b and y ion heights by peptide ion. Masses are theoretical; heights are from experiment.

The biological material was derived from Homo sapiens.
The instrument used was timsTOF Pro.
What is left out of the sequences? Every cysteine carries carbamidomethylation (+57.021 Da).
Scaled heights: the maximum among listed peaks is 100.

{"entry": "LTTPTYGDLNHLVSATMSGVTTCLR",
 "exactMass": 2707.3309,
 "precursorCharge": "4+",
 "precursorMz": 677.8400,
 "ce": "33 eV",
 "x": [448.234, 549.281, 650.329, 663.838, 677.350, 713.372, 749.397, 806.419, 893.451, 1080.536, 1283.608],
 "y": [38.5, 42.2, 77.1, 51.8, 100.0, 71.1, 39.8, 30.1, 57.8, 28.9, 28.9],
 "label": ["y3", "y4", "y5", "b12++", "b6", "b13++", "y6", "y7", "y8", "b21++", "y12"]}

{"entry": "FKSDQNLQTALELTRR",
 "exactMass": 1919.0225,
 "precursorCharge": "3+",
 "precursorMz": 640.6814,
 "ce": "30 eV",
 "x": [276.171, 331.220, 478.230, 481.241, 545.352, 600.857, 606.288, 657.878, 674.394, 720.331, 721.907, 779.421, 822.937, 886.984, 961.474],
 "y": [27.2, 26.6, 22.5, 7.7, 18.3, 14.8, 12.4, 38.5, 14.8, 23.1, 37.3, 38.5, 100.0, 16.6, 13.0],
 "label": ["b2", "y2", "b4", "b8++", "y4", "y10++", "b5", "y11++", "y5", "b6", "y12++", "y13++", "y14++", "y15++", "b8"]}

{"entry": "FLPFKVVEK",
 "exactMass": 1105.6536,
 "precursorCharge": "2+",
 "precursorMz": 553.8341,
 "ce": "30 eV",
 "x": [375.224, 474.292, 505.281, 602.387, 732.444, 749.456, 846.508, 959.592],
 "y": [35.4, 46.1, 80.0, 55.4, 27.7, 73.8, 100.0, 50.8],
 "label": ["y3", "y4", "b4", "y5", "b6", "y6", "y7", "y8"]}